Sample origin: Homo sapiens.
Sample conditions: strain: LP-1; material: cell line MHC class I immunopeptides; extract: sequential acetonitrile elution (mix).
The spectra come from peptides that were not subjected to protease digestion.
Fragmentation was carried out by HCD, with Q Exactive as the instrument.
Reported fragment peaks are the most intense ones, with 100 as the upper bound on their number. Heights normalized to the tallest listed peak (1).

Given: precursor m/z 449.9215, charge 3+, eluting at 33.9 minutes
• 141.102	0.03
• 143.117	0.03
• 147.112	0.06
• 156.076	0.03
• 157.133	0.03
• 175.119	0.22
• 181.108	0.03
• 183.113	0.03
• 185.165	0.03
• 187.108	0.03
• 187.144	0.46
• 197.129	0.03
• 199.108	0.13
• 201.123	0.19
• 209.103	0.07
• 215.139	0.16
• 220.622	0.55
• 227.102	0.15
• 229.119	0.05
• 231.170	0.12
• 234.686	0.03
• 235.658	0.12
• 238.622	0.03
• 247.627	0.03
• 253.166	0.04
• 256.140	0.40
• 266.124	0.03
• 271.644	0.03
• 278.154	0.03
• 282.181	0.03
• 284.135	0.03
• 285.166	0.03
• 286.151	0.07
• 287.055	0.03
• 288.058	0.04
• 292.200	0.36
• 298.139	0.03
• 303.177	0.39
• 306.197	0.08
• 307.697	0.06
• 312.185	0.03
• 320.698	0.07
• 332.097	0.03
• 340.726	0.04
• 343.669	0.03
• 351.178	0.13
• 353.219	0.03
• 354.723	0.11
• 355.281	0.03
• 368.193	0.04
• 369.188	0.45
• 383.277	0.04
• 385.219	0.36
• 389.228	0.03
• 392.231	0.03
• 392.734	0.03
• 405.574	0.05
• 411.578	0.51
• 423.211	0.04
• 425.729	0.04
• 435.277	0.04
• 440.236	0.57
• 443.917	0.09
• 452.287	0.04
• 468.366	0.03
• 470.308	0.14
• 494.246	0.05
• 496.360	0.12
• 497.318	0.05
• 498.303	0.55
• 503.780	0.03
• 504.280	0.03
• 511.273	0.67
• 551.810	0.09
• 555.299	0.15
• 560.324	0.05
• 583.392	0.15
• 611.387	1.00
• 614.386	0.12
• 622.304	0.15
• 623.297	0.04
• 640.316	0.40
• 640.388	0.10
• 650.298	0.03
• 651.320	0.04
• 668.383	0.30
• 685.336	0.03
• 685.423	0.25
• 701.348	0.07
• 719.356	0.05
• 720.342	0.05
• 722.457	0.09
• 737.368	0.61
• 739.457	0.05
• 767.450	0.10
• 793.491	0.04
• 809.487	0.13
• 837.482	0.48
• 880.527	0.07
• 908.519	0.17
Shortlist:
* DLRILPEAHQR (0.99)
PTMs: none | Molecular formula: C58H98N20O17 | Error: +0.6 ppm | Intensity explained: 71% | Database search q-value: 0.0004 | From protein: Valine--tRNA ligase (VARS1, P26640) | Residues: 697-707 | Order not fixed by the main ion series: none
Identified fragments: 611.387 -> b5, 511.273 -> y4, 737.368 -> y6, 440.236 -> y3, 498.303 -> b4, 220.622 -> y3^2+, 411.578 -> y10^3+, 837.482 -> b7, 369.188 -> y6^2+, 256.140 -> y4^2+, 640.316 -> y5, 303.177 -> y2, 385.219 -> b3, 175.119 -> y1, 201.123 -> a2, 908.519 -> b8, 583.392 -> a5, 622.304 -> y5-H2O, 227.102 -> int(PE), 470.308 -> a4, 809.487 -> a7, 199.108 -> int(PE-CO), 496.360 -> int(LRIL), 354.723 -> b6^2+, 551.810 -> y9-NH3^2+, 443.917 -> precursor-H2O^3+, 306.197 -> b5^2+, 286.151 -> y2-NH3, 880.527 -> a8, 209.103 -> int(AH), 494.246 -> y4-NH3, 560.324 -> y9^2+, 229.119 -> b2, 720.342 -> y6-NH3, 719.356 -> y6-H2O, 423.211 -> y3-NH3, 383.277 -> int(LRI), 425.729 -> y7^2+, 368.193 -> b3-NH3, 247.627 -> y4-NH3^2+, 266.124 -> int(HQ), 181.108 -> int(AH-CO), 298.139 -> int(PEA), 285.166 -> y2-H2O